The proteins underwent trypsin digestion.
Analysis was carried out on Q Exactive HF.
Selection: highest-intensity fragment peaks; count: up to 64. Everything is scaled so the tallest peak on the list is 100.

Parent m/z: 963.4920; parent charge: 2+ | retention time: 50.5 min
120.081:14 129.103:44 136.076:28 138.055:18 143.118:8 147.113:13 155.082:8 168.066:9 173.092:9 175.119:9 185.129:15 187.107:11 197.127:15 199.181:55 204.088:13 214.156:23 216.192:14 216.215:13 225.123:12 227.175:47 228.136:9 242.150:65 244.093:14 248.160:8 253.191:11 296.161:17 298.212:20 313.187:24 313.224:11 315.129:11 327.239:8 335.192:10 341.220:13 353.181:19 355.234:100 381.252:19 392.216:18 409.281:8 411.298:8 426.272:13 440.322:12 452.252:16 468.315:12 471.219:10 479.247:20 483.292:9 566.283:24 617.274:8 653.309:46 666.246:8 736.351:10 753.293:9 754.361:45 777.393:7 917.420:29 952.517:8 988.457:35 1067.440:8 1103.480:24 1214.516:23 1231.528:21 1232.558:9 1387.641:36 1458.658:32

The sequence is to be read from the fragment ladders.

Precursor m/z = 963.4920, charge = 2+, neutral mass = 1924.969 Da.

y series (read from the C-terminus; start 19.018, water plus a proton):
y1 147.113: +128.095 = K
y2 248.160: +101.047 = T
y3 335.192: +87.032 = S
y4 392.216: +57.024 = G
y5 479.247: +87.031 = S
y6 566.283: +87.036 = S
y7 653.309: +87.026 = S
y8 754.361: +101.052 = T
y9 917.420: +163.059 = Y
y10 988.457: +71.037 = A
y11 1103.480: +115.023 = D
y12 1231.528: +128.048 = Q
y? 1458.658: +227.130 = a gap that could be A + R, or L/I + N, or Q + V
Final y -> MH+: 467.32 = unidentified residues

The b series goes from the N-terminus, and its starting value is a proton (1.007):
b2 227.175: +226.168 = a mass that would fit L/I + L/I
b3 355.234: +128.059 = Q
b4 468.315: +113.081 = L/I

These singly charged ions give only part of the sequence: {226.168}QL{227.130}QDAYTSSSGSTK. Each L may be isoleucine.

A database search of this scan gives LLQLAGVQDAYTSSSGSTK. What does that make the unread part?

Gap 226.168 -> LL (226.168)
Gap 227.130 -> AGV (227.127)
Total: 1924.974 Da calculated, 1924.969 Da from the precursor.

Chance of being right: 99%
Fragment matches: 147.113 (y1) | 248.160 (y2) | 335.192 (y3) | 392.216 (y4) | 479.247 (y5) | 566.283 (y6) | 653.309 (y7) | 754.361 (y8) | 917.420 (y9) | 988.457 (y10) | 1103.480 (y11) | 1231.528 (y12) | 1387.641 (y14) | 1458.658 (y15) | 227.175 (b2) | 355.234 (b3) | 468.315 (b4) | 129.103 (y1-H2O) | 736.351 (y8-H2O) | 1214.516 (y12-NH3) | 199.181 (a2) | 327.239 (a3) | 440.322 (a4) | 185.129 (internal-LA) | 214.156 (internal-LQ-CO) | 228.136 (internal-VQ) | 242.150 (internal-LQ) | 244.093 (internal-QD) | 313.187 (internal-QLA) | 315.129 (internal-QDA) | 341.220 (internal-LAGV) | 426.272 (internal-LQLA) | 136.076 (imm(Y))